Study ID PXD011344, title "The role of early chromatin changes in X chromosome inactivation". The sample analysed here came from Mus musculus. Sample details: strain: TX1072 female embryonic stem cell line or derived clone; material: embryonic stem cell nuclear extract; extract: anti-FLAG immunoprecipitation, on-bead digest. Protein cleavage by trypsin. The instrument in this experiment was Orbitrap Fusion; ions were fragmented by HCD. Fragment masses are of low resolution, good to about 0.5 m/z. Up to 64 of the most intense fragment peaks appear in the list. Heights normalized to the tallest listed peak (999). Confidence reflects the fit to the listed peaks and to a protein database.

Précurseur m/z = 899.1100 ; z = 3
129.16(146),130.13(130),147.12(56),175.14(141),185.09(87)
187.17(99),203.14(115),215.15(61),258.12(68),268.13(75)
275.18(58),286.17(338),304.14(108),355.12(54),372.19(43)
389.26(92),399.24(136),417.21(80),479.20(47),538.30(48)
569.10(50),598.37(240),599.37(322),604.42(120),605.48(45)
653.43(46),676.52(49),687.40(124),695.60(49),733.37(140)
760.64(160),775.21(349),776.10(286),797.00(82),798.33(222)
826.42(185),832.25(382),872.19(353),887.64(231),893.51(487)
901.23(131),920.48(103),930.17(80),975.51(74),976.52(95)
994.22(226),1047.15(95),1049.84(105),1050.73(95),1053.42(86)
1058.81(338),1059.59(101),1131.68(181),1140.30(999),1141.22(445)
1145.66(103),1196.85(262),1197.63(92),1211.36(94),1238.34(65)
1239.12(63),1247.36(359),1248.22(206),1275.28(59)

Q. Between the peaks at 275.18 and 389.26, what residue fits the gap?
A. Taking the difference yields 114.08, in agreement with asparagine (N), residue mass 114.04.

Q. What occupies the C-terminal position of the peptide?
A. Lysine (K)

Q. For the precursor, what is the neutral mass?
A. It comes to 2694.308 Da, via (m/z − 1.00728) × 3.

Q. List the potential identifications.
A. TTTIYEEDKRNLQQELESQNQK
Estimated confidence: near certain

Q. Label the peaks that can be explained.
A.
ion	m/z
y1-H2O	129.16
y1	147.12
a2	175.14
b2-H2O	185.09
b2	203.14
y2-NH3	258.12
y2	275.18
b3-H2O	286.17
b3	304.14
b6++	355.12
y3-NH3	372.19
y3	389.26
b4-H2O	399.24
b4	417.21
y5	604.42
y5 M+1	605.48
b11++	676.52
y6	733.37
y18+++	760.64
b13++	797.00
y19+++	798.33
y14++	872.19
precursor-H2O+++	893.51
y15-H2O++	920.48
y8	975.51
y16++	994.22
a9	1053.42
y17++	1058.81
y18++	1140.30
y19++	1196.85
b20++	1211.36
y20-H2O++	1238.34
y20++	1247.36
b21++	1275.28

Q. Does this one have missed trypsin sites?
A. 2, namely after K9 and R10.